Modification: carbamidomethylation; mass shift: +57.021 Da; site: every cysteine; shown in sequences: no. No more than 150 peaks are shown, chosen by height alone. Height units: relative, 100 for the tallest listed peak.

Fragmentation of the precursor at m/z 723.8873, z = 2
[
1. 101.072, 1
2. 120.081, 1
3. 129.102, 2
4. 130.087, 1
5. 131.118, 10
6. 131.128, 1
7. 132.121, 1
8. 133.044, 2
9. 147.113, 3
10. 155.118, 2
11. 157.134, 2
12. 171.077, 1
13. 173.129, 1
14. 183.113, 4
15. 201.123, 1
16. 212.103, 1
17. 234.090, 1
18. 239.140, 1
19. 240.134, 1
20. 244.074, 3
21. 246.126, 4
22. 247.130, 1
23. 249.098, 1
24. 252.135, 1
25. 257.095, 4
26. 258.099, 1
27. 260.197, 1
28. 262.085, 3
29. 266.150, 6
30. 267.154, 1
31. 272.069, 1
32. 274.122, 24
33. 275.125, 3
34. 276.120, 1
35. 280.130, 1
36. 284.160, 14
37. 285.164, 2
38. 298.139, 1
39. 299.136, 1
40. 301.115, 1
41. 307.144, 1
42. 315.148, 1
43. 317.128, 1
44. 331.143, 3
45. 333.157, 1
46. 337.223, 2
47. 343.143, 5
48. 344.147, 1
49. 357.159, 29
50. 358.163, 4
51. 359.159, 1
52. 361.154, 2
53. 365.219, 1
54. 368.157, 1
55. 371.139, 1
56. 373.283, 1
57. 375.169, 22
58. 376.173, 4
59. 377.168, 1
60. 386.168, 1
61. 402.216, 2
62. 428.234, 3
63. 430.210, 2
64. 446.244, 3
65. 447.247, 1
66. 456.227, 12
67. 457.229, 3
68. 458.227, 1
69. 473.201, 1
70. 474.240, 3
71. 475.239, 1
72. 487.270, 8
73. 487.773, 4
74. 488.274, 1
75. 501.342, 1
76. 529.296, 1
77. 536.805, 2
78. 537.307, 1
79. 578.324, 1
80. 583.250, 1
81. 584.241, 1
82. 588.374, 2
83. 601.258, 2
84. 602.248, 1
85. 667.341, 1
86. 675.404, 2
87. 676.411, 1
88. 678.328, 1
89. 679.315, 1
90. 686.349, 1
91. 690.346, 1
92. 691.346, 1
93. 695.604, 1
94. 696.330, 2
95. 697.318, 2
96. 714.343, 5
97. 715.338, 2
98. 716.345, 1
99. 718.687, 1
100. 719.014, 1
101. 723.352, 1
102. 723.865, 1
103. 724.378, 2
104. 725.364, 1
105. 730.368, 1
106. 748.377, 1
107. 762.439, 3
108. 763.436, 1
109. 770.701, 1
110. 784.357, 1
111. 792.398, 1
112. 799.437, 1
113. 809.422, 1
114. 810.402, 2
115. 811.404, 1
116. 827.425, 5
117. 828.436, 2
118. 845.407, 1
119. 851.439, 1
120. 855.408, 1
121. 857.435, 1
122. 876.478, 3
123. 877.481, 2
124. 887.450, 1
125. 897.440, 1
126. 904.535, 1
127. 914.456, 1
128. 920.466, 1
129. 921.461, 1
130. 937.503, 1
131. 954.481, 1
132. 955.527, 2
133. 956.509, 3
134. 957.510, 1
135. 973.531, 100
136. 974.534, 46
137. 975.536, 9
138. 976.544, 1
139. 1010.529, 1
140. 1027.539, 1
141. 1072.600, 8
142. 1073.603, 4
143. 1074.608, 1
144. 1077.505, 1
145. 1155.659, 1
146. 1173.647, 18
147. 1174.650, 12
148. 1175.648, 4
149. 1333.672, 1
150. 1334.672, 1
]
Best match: ICTVPNSSSQLIK
Est. probability: 99%
Close rivals: none in contention
Elemental formula: C61H107N17O21S
Calculated monoisotopic mass: 1445.7548 Da
Mass error: +3.6 ppm
Bonds covered: 12 of 12
Protein match: Transcription initiation factor TFIID subunit 4B (TAF4B, Q92750)
Organism: Homo sapiens
Observed mass: 1445.760 Da
Stretches of unproven order: none
Assignments: 101.072 imm(Q), 129.102 y1-18, 130.087 y1-17, 133.044 imm(C(cam)), 147.113 y1, 173.129 int. TV-28, 183.113 int. TV-18, 201.123 int. TV, 212.103 int. PN, 234.090 int. CT-28, 244.074 int. CT-18, 246.126 a2, 247.130 a2+i, 260.197 y2, 262.085 int. CT, 274.122 b2, 275.125 b2+i, 299.136 int. PNS, 343.143 int. CTV-18, 344.147 int. CTV-18+i, 357.159 b3-18, 358.163 b3-18+i, 361.154 int. CTV, 373.283 y3, 375.169 b3, 376.173 b3+i, 386.168 int. PNSS, 446.244 a4, 447.247 a4+i, 456.227 b4-18, 457.229 b4-18+i, 473.201 int. PNSSS, 474.240 b4, 487.270 y9^2, 487.773 y9^2+i, 488.274 y9^2+2i, 501.342 y4, 536.805 y10^2, 537.307 y10^2+i, 578.324 y11-18^2, 588.374 y5, 601.258 int. PNSSSQ, 667.341 y12^2, 675.404 y6, 676.411 y6+i, 762.439 y7, 763.436 y7+i, 876.478 y8, 877.481 y8+i, 955.527 y9-18, 956.509 y9-17, 957.510 y9-17+i, 973.531 y9, 974.534 y9+i, 975.536 y9+2i, 976.544 y9+3i, 1072.600 y10, 1073.603 y10+i, 1074.608 y10+2i, 1173.647 y11, 1174.650 y11+i, 1175.648 y11+2i, 1333.672 y12, 1334.672 y12+i

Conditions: Sample origin: Homo sapiens. Sample conditions: strain: HEK293T; material: cells. Protein digestion was performed with trypsin. The method of fragmentation was HCD.